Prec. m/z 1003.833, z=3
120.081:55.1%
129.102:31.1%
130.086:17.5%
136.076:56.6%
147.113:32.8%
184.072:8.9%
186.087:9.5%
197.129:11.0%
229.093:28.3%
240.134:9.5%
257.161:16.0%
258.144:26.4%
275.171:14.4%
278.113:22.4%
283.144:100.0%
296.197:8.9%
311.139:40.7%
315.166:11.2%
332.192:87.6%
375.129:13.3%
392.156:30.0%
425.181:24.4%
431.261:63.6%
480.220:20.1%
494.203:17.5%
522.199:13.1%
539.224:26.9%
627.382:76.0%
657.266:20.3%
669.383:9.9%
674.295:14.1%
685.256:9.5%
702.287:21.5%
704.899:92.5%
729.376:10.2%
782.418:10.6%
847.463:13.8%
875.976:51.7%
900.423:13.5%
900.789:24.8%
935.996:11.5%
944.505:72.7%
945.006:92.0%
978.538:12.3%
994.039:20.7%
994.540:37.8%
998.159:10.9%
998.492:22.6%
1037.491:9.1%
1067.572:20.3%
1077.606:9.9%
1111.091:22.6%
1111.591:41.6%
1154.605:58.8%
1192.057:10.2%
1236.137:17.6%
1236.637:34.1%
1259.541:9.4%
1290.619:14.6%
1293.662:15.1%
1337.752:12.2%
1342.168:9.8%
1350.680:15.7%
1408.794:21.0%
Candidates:
1) FYNNYSSFVHGGLDAPNRETLPVVGQK (firm)
Calculated monoisotopic mass: 3008.4781 Da
Neutral mass: 3008.477 Da
Residues whose order the peaks leave open: F1-Y2, G12-D14, P16-L21, P22-V23
Fragment matches: 283.144 -> a2 | 704.899 -> y13 2+ | 945.006 -> y18 2+ isotope | 332.192 -> y3 | 627.382 -> y6 | 944.505 -> y18 2+ | 431.261 -> y4 | 1154.605 -> y22 2+ | 136.076 -> immonium Y | 120.081 -> immonium F | 875.976 -> y17 2+ | 1111.591 -> y21 2+ isotope | 311.139 -> b2 | 994.540 -> y19 2+ isotope | 1236.637 -> y23 2+ isotope | 147.113 -> y1 | 129.102 -> y1-H2O | 392.156 -> int(YNN) | 229.093 -> int(NN) | 539.224 -> b4 | 258.144 -> y2-NH3 | 425.181 -> b3 | 1111.091 -> y21 2+ | 998.492 -> parent-NH3 3+ isotope | 278.113 -> int(YN) | 702.287 -> b5 | 1408.794 -> y13 | 994.039 -> y19 2+ | 1067.572 -> y20 2+ | 1236.137 -> y23 2+ | 130.086 -> y1-NH3 | 257.161 -> y2-H2O | 275.171 -> y2 | 674.295 -> a5 | 847.463 -> y16 2+ | 522.199 -> b4-NH3 | 1337.752 -> y12 | 935.996 -> y18-NH3 2+ | 315.166 -> y3-NH3 | 197.129 -> int(PV) | 998.159 -> parent-NH3 3+ | 1192.057 -> b21 2+ | 669.383 -> y12 2+ | 685.256 -> b5-NH3 | 186.087 -> int(GQ) | 1259.541 -> b10 | 296.197 -> int(PVV)

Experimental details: Peptides were generated by digestion with trypsin. These spectra were measured on Orbitrap Fusion.